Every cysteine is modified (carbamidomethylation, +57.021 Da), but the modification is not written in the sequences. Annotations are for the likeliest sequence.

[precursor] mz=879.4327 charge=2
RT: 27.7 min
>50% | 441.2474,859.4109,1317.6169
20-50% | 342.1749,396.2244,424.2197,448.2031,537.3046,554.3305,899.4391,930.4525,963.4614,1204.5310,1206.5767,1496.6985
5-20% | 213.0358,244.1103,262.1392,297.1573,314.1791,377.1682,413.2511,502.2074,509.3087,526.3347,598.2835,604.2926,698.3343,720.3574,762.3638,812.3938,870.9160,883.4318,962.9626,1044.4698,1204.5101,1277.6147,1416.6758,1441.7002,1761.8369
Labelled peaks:
ion	m/z
y2	262.1392
a4	314.1791
b4	342.1749
y3	377.1682
a5	413.2511
b5-NH3	424.2197
b5	441.2474
y4	448.2031
a6	526.3347
b6-NH3	537.3046
b6	554.3305
y6	604.2926
y8	762.3638
y9	859.4109
precursor-NH3(2+)	870.9160
b9	899.4391
y10	930.4525
y12	1204.5310
y13	1317.6169
y14	1416.6758
b16	1496.6985
Rank 1: AGNVVICNAPGTGVADDK - 0.99
Modified residues: only the fixed ones
Chemical formula: C72H120N22O27S
Calculated mass: 1756.8414 Da
Matched intensity: 74%
Cleavages seen: 10 of 17
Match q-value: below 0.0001
From protein: Circularly permuted ATP-grasp type 2 protein (CCNA_01674, A0A0H3C758)
Location: 322-339
Protein's organism: Caulobacter vibrioides
Neutral mass: 1756.851 Da
Order not shown by the fragments: A1-V4, C7-N8, G11-T12, G13-V14, D17-K18

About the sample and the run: Species sampled: Caulobacter vibrioides NA1000. Sample details: strain: NA1000; material: whole cells. The peptides come from proteins digested with trypsin. Mass spectrometer used: timsTOF Pro.